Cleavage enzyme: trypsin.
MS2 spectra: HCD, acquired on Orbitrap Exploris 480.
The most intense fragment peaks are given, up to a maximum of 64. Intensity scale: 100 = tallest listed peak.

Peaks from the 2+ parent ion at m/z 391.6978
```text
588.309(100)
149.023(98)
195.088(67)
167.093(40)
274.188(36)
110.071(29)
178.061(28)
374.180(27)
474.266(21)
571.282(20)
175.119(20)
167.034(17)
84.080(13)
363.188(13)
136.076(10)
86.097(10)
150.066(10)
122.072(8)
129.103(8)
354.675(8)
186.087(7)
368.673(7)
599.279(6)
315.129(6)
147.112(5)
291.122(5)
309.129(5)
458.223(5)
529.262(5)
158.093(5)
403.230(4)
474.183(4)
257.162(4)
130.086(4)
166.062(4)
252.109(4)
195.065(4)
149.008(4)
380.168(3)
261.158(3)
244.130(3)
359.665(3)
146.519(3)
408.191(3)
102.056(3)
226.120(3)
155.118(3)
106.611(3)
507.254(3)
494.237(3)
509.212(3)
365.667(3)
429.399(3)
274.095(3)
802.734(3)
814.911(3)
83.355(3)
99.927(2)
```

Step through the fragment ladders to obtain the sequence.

Neutral mass 781.381 Da (precursor m/z 391.6978, 2+).

Starting from water plus a proton (19.018), the y series reads from the C-terminus:
y1 175.119: +156.101 = R
y2 274.188: +99.069 = V
y3 403.230: +129.042 = E
y4 474.266: +71.036 = A
y5 588.309: +114.043 = N
Final y -> MH+: 194.08 = a gap (could be G + H, in either order)

b ladder as read from the N-terminus, with a proton (1.007) as the base:
b2 195.088: +194.081 = a gap (could be G + H, in either order)
b3 309.129: +114.041 = N
b4 380.168: +71.039 = A
b5 509.212: +129.044 = E
Delta mass, final b ion to full peptide (MH+ minus water): 255.17 = a gap (could be R + V, in either order)

So far the sequence reads {194.081}NAEVR, with masses in place of the unread parts.

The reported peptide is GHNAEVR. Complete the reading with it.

The gap of 194.081 is GH, calculated 194.080.
The whole peptide comes to 781.383 Da, against 781.381 measured.

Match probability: 99%
Fragment assignments: imm(E) (102.056); imm(H) (110.071); y1-NH3 (158.093); a2 (167.093); y1 (175.119); int(NA) (186.087); b2 (195.088); int(HN) (252.109); y2-NH3 (257.162); y2 (274.188); b3-H2O (291.122); b3 (309.129); int(NAE) (315.129); y6-NH3++ (354.675); y6++ (363.188); b4 (380.168); y3 (403.230); y4 (474.266); b5 (509.212); y5-NH3 (571.282); y5 (588.309)